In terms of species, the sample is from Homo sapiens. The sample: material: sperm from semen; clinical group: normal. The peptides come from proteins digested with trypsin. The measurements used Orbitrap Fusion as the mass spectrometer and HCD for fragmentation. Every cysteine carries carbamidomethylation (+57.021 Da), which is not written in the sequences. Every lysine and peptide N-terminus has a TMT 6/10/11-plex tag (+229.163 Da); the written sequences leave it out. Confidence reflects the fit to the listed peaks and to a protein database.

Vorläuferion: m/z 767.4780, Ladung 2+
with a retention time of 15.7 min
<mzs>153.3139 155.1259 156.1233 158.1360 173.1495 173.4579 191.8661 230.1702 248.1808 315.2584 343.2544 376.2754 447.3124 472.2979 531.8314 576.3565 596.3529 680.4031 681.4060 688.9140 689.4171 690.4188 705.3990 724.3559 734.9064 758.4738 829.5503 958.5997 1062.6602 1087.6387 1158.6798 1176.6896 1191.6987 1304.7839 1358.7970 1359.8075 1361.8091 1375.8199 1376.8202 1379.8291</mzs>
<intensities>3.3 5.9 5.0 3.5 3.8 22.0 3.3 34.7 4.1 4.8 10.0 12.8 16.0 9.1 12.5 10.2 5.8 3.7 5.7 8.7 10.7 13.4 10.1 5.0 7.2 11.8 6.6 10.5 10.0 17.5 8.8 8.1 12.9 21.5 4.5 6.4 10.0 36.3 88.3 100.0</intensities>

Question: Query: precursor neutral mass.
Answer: M = (m/z − 1.00728) × 2 = 1532.941 Da.

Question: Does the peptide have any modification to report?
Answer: No reportable modification.

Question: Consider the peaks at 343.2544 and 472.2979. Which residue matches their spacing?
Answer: It works out to 129.0435, which fits glutamate (E) (residue mass 129.0426).

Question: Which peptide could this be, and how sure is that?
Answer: LEKEEAK
Probability: 0.99

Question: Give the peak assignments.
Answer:
- tag ion, 230.1702
- b(5), 1087.6387
- y(2), 447.3124
- y(6), 1191.6987
- y(1), 376.2754
- y(5)^2+, 531.8314
- parent-18^2+, 758.4738
- b(4), 958.5997
- y(3), 576.3565
- y(4), 705.3990
- b(1), 343.2544
- y(5), 1062.6602
- b(2), 472.2979
- b(6), 1158.6798
- b(3), 829.5503
- y(6)^2+, 596.3529
- a(1), 315.2584

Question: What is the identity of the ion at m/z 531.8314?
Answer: At m/z 531.8314: y(5)^2+, corresponding to the last 5 residues (KEEAK), charge 2+.

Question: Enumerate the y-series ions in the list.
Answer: y1, y2, y3, y4, y5 and y6.

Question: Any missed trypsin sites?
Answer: The chain stayed uncut after K3, which makes 1.